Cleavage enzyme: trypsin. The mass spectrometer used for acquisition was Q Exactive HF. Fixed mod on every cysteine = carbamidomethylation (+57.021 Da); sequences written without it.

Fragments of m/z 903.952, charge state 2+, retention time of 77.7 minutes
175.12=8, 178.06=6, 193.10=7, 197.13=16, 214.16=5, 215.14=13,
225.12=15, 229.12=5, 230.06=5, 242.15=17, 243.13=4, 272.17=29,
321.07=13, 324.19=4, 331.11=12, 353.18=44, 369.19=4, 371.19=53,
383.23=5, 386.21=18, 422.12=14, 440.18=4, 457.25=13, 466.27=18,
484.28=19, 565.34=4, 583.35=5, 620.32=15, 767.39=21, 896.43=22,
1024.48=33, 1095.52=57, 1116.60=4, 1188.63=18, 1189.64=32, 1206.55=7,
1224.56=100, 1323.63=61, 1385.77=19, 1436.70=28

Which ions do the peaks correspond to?
y1	175.12
y2	272.17
y3	386.21
y4	457.25
y5	620.32
y6	767.39
y7	896.43
y8	1024.48
y9	1095.52
y10	1224.56
y11	1323.63
y12	1436.70
b2	243.13
b3	371.19
b4	484.28
b5	583.35
y3-NH3	369.19
y10-H2O	1206.55
b2-H2O	225.12
b3-H2O	353.18
b4-H2O	466.27
a2	215.14
internal LQ-CO	214.16
internal VE	229.12
internal LQ	242.15
internal EFY	440.18

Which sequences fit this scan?
#1 ELQLVEAQEFYANPR [0.99]

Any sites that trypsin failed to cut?
There are none.